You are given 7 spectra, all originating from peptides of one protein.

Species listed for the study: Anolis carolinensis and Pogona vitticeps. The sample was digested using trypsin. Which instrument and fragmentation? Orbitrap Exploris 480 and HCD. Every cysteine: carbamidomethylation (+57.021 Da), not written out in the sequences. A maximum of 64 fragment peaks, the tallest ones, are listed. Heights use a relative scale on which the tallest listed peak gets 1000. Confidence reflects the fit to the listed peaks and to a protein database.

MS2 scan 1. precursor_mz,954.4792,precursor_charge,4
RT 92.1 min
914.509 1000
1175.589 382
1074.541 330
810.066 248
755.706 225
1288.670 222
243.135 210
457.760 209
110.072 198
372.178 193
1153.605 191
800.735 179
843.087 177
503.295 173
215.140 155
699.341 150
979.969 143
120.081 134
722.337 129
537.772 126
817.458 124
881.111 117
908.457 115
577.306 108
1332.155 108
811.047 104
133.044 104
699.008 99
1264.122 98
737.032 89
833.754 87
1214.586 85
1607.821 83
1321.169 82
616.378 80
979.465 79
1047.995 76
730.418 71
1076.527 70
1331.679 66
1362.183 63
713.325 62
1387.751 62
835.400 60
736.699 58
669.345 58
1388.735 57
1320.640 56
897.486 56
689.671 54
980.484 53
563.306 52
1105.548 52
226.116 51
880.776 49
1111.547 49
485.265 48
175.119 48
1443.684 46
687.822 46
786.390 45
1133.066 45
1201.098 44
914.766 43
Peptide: IEEIFKQAGHPFMWNEHLGYVLTCPSNLGTGLR - very strong
Annotated peaks: imm H 110.072; imm F 120.081; imm C(cam) 133.044; y1 175.119; a2 215.140; b2 243.135; b3 372.178; y9^2+ 457.760; b4 485.265; y5 503.295; y10^2+ 537.772; b10^2+ 577.306; y6 616.378; b17^3+ 699.008; b17^3+ isotope 699.341; y7 730.418; b18^3+ 736.699; b18^3+ isotope 737.032; b19^3+ 755.706; b20^3+ 810.066; y8 817.458; b21^3+ 843.087; b22^3+ 880.776; b22^3+ isotope 881.111; y9-NH3 897.486; y9 914.509; b16^2+ 979.465; b16^2+ isotope 979.969; b17^2+ 1047.995; y10 1074.541; b19^2+ 1133.066; b10 1153.605; y11 1175.589; y21-NH3^2+ 1201.098; b20^2+ 1214.586; b21^2+ 1264.122; y12 1288.670; b23-H2O^2+ 1362.183; y13 1387.751; y15 1607.821

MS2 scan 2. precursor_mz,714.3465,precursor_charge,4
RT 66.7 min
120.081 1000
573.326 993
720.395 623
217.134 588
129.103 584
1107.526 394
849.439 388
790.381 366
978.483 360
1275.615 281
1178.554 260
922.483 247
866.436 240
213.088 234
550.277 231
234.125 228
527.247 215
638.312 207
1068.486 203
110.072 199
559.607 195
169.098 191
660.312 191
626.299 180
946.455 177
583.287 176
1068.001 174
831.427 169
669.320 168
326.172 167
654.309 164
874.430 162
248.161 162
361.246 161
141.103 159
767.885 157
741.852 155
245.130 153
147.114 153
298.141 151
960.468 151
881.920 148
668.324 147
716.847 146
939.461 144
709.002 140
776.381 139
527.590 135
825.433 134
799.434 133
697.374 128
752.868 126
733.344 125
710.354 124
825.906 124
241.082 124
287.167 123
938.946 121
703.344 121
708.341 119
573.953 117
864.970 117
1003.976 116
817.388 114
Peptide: PFGNTHNKYKMNFPAEEEFPDLTK - very strong
Annotated peaks: imm H 110.072; imm F 120.081; y1-H2O 129.103; int. PA-CO 141.103; y1 147.114; int. PA 169.098; int. PD 213.088; a2 217.134; b2 245.130; y2 248.161; y5^2+ 287.167; int. PAE 298.141; int. PDL 326.172; y3 361.246; b14^3+ 559.607; y5 573.326; b15^3+ 583.287; b16^3+ 626.299; y11^2+ 638.312; b17^3+ 669.320; b12^2+ 716.847; y6 720.395; b13^2+ 790.381; y7-H2O 831.427; y7 849.439; b15^2+ 874.430; b16^2+ 938.946; y8-H2O 960.468; y8 978.483; y9 1107.526; y10 1178.554; y11 1275.615

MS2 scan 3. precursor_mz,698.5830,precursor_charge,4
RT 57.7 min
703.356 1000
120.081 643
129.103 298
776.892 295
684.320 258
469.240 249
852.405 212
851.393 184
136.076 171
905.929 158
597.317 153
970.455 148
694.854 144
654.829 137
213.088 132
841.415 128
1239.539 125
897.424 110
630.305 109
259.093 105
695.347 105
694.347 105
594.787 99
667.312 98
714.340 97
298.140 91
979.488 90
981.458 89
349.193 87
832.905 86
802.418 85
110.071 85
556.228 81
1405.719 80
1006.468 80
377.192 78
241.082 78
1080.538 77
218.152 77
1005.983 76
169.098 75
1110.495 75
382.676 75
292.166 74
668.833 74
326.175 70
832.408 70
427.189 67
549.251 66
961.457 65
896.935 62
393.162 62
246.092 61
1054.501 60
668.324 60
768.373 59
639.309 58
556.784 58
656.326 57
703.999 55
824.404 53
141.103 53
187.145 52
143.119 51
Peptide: YKMNFPAEEEFPDLTKHNNHMAK - very strong
Annotated peaks: imm H 110.071; imm F 120.081; y1-H2O 129.103; imm Y 136.076; int. PA-CO 141.103; int. PA 169.098; int. PD 213.088; y2 218.152; int. EE-H2O 241.082; int. MN 246.092; int. EE 259.093; b2 292.166; int. PAE 298.140; int. PDL 326.175; y3 349.193; b6-NH3^2+ 382.676; int. MNF 393.162; y12^3+ 469.240; int. PAEEE 556.228; y10^2+ 597.317; y11^2+ 654.829; a5 656.326; b5 684.320; y12-H2O^2+ 694.347; y12-H2O^2+ isotope 694.854; y12^2+ 703.356; y6 714.340; y13-NH3^2+ 768.373; y13^2+ 776.892; y14-H2O^2+ 832.408; y14-NH3^2+ 832.905; y14^2+ 841.415; y7 851.393; b7 852.405; y15-H2O^2+ 896.935; y15-NH3^2+ 897.424; y15^2+ 905.929; y16-H2O^2+ 961.457; y16^2+ 970.455; y8 979.488; b8 981.458; y17^2+ 1005.983; y18^2+ 1054.501; y9 1080.538; b9 1110.495; b10 1239.539; y12 1405.719

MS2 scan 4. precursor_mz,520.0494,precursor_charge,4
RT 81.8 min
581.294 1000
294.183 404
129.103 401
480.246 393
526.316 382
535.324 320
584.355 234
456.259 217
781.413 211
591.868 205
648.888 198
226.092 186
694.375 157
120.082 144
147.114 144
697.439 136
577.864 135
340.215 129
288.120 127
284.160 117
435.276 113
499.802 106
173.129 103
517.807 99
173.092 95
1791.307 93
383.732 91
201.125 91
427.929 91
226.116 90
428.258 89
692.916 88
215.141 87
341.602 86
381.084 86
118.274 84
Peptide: RAVEKLSITALNSLTGEFK - very strong
Annotated peaks: imm F 120.082; y1-H2O 129.103; y1 147.114; int. TA 173.092; int. LS-CO 173.129; int. LS 201.125; int. IT 215.141; int. TGE 288.120; y2 294.183; b6-H2O^2+ 340.215; b7-H2O^2+ 383.732; b4 456.259; y4 480.246; b9^2+ 499.802; b10-H2O^2+ 526.316; b10^2+ 535.324; y5 581.294; b5 584.355; b11^2+ 591.868; b12^2+ 648.888; y6 694.375; b6 697.439; y7 781.413

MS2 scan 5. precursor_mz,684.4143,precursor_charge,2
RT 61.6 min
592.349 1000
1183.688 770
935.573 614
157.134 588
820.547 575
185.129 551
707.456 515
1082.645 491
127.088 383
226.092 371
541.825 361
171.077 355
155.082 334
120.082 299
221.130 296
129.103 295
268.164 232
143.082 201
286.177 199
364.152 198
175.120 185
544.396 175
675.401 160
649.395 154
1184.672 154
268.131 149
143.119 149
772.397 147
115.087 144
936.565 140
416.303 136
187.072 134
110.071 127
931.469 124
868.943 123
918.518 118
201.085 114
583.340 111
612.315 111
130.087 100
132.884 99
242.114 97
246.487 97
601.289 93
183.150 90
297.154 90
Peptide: ALTFDIYKKLR - strong
Annotated peaks: imm F 120.082; a2 157.134; y1 175.120; b2 185.129; b3-H2O 268.164; b3 286.177; int. TFD 364.152; y3 416.303; y8^2+ 541.825; y4 544.396; y9-H2O^2+ 583.340; y9^2+ 592.349; prec-H2O^2+ 675.401; y5 707.456; y6 820.547; y7 935.573; y8 1082.645; y9 1183.688

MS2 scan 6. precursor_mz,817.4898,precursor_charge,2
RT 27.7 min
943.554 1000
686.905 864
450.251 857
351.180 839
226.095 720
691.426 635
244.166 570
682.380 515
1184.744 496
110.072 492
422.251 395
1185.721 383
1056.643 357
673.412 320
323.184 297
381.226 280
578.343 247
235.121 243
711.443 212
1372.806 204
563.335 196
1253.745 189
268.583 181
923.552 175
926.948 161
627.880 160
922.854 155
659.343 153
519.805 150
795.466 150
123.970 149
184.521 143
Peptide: GGVHVKLPHLSKHPK - very strong
Annotated peaks: imm H 110.072; int. PH 235.121; y2 244.166; a4 323.184; b4 351.180; y3 381.226; a5 422.251; b5 450.251; b10^2+ 519.805; b11^2+ 563.335; b6 578.343; b7-H2O 673.412; b13-H2O^2+ 686.905; b7 691.426; y8 943.554; y9 1056.643; y10 1184.744; b12 1253.745; b13-H2O 1372.806

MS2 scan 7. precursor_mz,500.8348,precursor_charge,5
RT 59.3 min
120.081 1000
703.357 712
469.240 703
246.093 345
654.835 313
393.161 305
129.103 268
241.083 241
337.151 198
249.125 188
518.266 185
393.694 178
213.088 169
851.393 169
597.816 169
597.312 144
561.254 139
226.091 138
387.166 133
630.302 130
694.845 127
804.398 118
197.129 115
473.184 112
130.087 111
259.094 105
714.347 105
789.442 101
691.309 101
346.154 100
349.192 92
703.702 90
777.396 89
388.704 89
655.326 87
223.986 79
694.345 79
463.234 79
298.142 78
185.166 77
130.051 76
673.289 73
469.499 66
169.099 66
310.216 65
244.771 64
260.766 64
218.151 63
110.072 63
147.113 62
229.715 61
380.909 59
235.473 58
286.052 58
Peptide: MNFPAEEEFPDLTKHNNHMAK - very strong
Annotated peaks: imm H 110.072; imm F 120.081; y1-H2O 129.103; y1-NH3 130.087; y1 147.113; int. PA 169.099; int. PD 213.088; y2 218.151; int. EE-H2O 241.083; b2 246.093; int. EE 259.094; int. PAE 298.142; y3 349.192; b3 393.161; y12^3+ 469.240; b4-NH3 473.184; y13^3+ 518.266; b5 561.254; y10^2+ 597.312; y10^2+ isotope 597.816; y11^2+ 654.835; y12-H2O^2+ 694.345; y12-NH3^2+ 694.845; y12^2+ 703.357; y6 714.347; y7 851.393

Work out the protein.
Creatine kinase M-type (CKM, A0A6J0T6F6, Pogona vitticeps).

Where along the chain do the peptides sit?
PFGNTHNKYKMNFPAEEEFPDLTK (2-25), YKMNFPAEEEFPDLTKHNNHMAK (10-32), MNFPAEEEFPDLTKHNNHMAK (12-32), ALTFDIYKKLR (33-43), RAVEKLSITALNSLTGEFK (152-170), IEEIFKQAGHPFMWNEHLGYVLTCPSNLGTGLR (260-292), GGVHVKLPHLSKHPK (293-307).

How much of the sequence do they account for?
109 of its 381 residues (29%).